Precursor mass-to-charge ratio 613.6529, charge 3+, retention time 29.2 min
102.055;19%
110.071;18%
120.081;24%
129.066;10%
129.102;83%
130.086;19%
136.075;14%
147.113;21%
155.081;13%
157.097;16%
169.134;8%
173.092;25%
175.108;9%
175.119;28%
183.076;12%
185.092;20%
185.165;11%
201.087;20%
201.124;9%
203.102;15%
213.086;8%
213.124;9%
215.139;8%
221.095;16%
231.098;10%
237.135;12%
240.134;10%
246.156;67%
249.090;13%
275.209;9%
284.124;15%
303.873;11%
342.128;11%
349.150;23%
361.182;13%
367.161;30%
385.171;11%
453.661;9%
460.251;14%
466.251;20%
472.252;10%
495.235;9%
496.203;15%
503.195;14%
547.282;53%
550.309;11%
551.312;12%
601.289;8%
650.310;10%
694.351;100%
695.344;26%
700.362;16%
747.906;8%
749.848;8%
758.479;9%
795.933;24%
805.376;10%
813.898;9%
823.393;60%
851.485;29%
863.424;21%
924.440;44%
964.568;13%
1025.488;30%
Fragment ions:
175.119 y1 +R
466.251 y4 +PGH
851.485 y8
964.568 y9 +I
795.933 y15++
249.090 b2 +M(ox)T
185.092 b2-CH4SO
221.095 a2
102.055 Imm-E
110.071 Imm-H
Interpretation: M(ox)TPEDLTAIGVTKPGHR - 0.90
Theoretical neutral mass: 1837.9356 Da
Precursor error: +0.7 ppm
Matched intensity: 16%
Backbone bonds with an ion: 5 of 16
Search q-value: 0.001
Precursor neutral mass: 1837.937 Da

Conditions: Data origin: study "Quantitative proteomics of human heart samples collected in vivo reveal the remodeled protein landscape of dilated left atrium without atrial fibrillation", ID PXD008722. Sample from Homo sapiens. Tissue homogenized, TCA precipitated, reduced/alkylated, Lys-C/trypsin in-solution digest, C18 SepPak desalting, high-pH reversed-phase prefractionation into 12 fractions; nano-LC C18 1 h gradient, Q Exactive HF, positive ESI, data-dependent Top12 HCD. Proteins were proteolysed with trypsin. Which fragmentation method? HCD.